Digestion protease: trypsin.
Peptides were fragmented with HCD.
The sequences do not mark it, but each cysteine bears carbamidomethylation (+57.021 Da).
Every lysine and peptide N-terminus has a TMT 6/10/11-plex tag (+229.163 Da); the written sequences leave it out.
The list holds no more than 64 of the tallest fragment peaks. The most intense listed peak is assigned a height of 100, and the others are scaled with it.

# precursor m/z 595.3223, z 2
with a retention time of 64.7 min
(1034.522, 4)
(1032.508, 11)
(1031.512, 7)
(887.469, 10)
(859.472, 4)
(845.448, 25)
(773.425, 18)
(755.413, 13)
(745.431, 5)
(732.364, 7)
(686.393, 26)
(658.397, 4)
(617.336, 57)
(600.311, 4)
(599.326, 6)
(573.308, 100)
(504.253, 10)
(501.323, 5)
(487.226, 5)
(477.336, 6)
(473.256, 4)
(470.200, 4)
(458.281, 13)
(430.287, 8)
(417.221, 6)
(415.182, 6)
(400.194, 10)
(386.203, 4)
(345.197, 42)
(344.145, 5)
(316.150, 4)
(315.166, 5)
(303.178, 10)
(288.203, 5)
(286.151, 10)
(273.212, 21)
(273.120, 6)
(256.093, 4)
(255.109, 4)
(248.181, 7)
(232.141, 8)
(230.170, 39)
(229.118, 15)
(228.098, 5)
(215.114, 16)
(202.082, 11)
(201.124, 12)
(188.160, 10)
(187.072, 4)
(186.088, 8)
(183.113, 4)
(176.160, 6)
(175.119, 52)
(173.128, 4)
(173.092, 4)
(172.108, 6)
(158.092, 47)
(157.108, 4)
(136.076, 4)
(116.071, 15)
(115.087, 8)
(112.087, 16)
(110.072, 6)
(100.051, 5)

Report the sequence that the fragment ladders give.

The precursor's neutral mass is 1188.630 Da, given m/z 595.3223 and charge 2+.

Start at 19.018 (water plus a proton) and follow the y series from the C-terminus:
y1 175.119: +156.101 = R
y2 232.141: +57.022 = G
y3 303.178: +71.037 = A
y4 417.221: +114.043 = N
y5 504.253: +87.032 = S
y6 617.336: +113.083 = L/I
y7 732.364: +115.028 = D
y8 845.448: +113.084 = L/I
Going from the last y ion to the whole peptide (MH+): 344.19 = D with the terminal +229.16

b ladder from the N-terminus, baseline proton = 1.007:
b1 345.197: +344.190 = D with the terminal +229.16
b2 458.281: +113.084 = L/I
b3 573.308: +115.027 = D
b4 686.393: +113.085 = L/I
b5 773.425: +87.032 = S
b6 887.469: +114.044 = N
Spacing between the final b ion and MH+ minus water: 284.16 = a gap, perhaps Q + R

The match is the peptide DLDLSNAGR. Its calculated mass is 1188.630 Da. The masses do not tell L from I, so that choice is not read from the ladders.

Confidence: near certain
Annotated peaks: 573.31: b3 | 617.34: y6 | 175.12: y1 | 158.09: y1-NH3 | 345.20: b1 | 230.17: cleaved tag | 686.39: b4 | 845.45: y8 | 773.43: b5 | 215.11: y2-NH3 | 112.09: Imm-R-NH3 | 229.12: LD internal | 755.41: b5-H2O | 458.28: b2 | 201.12: LS internal | 202.08: SN internal | 286.15: y3-NH3 | 400.19: y4-NH3 | 504.25: y5 | 887.47: b6 | 303.18: y3 | 430.29: a2 | 186.09: NA internal | 232.14: y2 | 732.36: y7 | 273.12: SNA internal | 417.22: y4 | 599.33: y6-H2O | 745.43: a5 | 315.17: LSN internal | 487.23: y5-NH3 | 658.40: a4 | 316.15: DLS internal | 173.13: LS-CO internal | 600.31: y6-NH3 | 157.11: y1-H2O | 183.11: LS-H2O internal | 255.11: SNA-H2O internal | 386.20: LSNA internal | 859.47: a6